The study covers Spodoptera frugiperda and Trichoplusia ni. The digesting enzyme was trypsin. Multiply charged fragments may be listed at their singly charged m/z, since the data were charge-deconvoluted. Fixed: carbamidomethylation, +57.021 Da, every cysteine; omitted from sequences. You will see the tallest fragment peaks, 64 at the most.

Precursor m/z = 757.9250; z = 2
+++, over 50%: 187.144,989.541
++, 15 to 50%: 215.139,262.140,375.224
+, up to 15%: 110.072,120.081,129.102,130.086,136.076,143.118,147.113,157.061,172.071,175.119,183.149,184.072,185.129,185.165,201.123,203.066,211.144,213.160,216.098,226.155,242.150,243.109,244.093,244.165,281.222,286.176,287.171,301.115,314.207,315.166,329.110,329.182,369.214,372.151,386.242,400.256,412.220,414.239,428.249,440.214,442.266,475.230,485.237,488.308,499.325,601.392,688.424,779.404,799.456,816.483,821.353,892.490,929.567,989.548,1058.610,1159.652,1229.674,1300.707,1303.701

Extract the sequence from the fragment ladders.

The neutral mass of the precursor (m/z 757.9250, 2+) is 1513.835 Da.

y ladder as read from the C-terminus, with water plus a proton (19.018) as the base:
y1 147.113: +128.095 = K
y2 262.140: +115.027 = D
y3 375.224: +113.084 = L/I
y4 488.308: +113.084 = L/I
y5 601.392: +113.084 = L/I
y6 688.424: +87.032 = S
y7 816.483: +128.059 = Q
y8 929.567: +113.084 = L/I
y9 1058.610: +129.043 = E
y11 1229.674: +171.064 = a gap (could be G + N, in either order)
y12 1300.707: +71.033 = A
The last y ion falls 214.14 short of MH+, which corresponds to a gap (could be L/I + T, in either order)

b ions in order from the N-terminus, measured from a proton (1.007):
b2 215.139: +214.132 = a gap (could be L/I + T, in either order)
b3 286.176: +71.037 = A

Sequence with mass gaps: (214.132 Da)A(171.064 Da)ELQSLLLDK. Any L could be I.

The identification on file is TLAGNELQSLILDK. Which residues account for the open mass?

The gap of 214.132 is TL, calculated 214.132.
The gap of 171.064 is GN, calculated 171.064.
The whole peptide comes to 1513.835 Da, against 1513.835 measured.

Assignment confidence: 0.99
Assignments:
y1-H2O	129.102
y1-NH3	130.086
y1	147.113
internal GN	172.071
internal LA	185.129
a2	187.144
internal SL	201.123
b2	215.139
internal QS	216.098
internal LQ	242.150
internal AGN	243.109
internal NE	244.093
y2	262.140
b3	286.176
internal GNE	301.115
internal SLI	314.207
internal LQS	329.182
internal AGNE	372.151
y3	375.224
b5-NH3	440.214
internal LQSL	442.266
internal NELQ	485.237
y4	488.308
y5	601.392
y6	688.424
y7-NH3	799.456
y7	816.483
y8	929.567
y9	1058.610
y11	1229.674
y12	1300.707